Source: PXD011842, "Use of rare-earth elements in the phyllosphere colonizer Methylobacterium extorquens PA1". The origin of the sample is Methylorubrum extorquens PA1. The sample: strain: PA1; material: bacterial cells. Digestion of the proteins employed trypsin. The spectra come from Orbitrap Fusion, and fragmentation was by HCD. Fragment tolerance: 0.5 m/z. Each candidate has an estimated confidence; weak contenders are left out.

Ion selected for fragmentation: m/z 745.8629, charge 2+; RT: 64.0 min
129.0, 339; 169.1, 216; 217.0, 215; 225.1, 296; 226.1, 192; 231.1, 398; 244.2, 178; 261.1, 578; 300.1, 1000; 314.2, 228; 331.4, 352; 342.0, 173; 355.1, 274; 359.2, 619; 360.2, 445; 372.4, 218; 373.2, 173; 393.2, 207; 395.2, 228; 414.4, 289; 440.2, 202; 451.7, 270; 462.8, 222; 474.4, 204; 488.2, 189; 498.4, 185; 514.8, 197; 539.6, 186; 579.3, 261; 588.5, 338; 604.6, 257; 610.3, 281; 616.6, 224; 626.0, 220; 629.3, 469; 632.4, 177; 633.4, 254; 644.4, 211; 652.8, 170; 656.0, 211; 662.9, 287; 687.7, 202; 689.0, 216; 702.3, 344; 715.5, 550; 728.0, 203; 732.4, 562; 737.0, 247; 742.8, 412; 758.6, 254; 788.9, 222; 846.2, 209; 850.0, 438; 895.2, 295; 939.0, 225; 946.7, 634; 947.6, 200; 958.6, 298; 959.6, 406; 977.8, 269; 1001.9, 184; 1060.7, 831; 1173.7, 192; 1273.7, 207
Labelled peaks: {"261.1": "y2", "732.4": "y6", "946.7": "y8", "1060.7": "y9", "652.8": "y11++", "300.1": "b3", "129.0": "y1-H2O", "244.2": "y2-NH3", "169.1": "b2-H2O", "629.3": "b6-NH3", "737.0": "precursor-H2O++", "947.6": "y8 iso1"}
Plausible peptides:
* ADLMNTIQEDVNK - very strong, 99%
PTMs: none
Monoisotopic mass: 1489.7083 Da
Bonds covered: 6 of 12
Observed mass: 1489.711 Da